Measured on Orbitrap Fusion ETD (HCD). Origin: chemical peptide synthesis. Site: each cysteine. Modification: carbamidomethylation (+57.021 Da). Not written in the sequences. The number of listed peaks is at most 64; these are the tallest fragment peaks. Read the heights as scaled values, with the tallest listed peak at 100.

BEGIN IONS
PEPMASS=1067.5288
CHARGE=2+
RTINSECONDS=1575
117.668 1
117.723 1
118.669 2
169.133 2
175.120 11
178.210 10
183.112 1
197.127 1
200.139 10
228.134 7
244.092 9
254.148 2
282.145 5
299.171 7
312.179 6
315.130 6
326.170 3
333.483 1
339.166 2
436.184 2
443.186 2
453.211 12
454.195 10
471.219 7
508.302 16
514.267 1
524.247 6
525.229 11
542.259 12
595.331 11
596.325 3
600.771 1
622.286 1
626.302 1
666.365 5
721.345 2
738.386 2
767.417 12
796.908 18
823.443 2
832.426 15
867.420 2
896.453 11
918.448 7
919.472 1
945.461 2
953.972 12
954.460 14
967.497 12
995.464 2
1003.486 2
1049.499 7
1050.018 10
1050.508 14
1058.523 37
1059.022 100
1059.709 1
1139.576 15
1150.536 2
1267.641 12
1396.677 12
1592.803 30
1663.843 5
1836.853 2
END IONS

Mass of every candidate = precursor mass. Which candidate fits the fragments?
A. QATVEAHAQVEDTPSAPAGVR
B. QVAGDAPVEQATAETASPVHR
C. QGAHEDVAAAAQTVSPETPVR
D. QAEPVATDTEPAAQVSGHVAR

B, which is QVAGDAPVEQATAETASPVHR. Matched fragment ions of the b and y series: 2 for A, 25 for B, 2 for C and 3 for D.

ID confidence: 99%
Labelled peaks: 169.133 (internal PV-CO), 175.120 (y(1)+), 197.127 (internal PV), 200.139 (a(2)+), 228.134 (b(2)+), 244.092 (internal AGD), 282.145 (b(3)-NH3+), 299.171 (b(3)+), 312.179 (y(2)+), 315.130 (internal AGDA), 326.170 (internal PVE), 339.166 (b(4)-NH3+), 453.211 (b(5)-H2O+), 454.195 (b(5)-NH3+), 471.219 (b(5)+), 508.302 (y(4)+), 514.267 (a(6)+), 524.247 (b(6)-H2O+), 525.229 (b(6)-NH3+), 542.259 (b(6)+), 595.331 (y(5)+), 596.325 (y(5)+ isotope), 622.286 (b(7)-NH3+), 666.365 (y(6)+), 721.345 (b(8)-NH3+), 738.386 (b(8)+), 767.417 (y(7)+), 796.908 (y(15)++), 832.426 (y(16)++), 867.420 (b(9)+), 896.453 (y(8)+), 918.448 (y(18)++), 945.461 (y(19)-NH3++), 953.972 (y(19)++), 954.460 (y(19)++ isotope), 967.497 (y(9)+), 995.464 (b(10)+), 1003.486 (y(20)++), 1049.499 (b(11)-NH3+), 1058.523 (parent-H2O++), 1059.022 (parent-NH3++), 1139.576 (y(11)+), 1150.536 (b(12)-NH3+), 1267.641 (y(12)+), 1396.677 (y(13)+), 1592.803 (y(15)+), 1663.843 (y(16)+)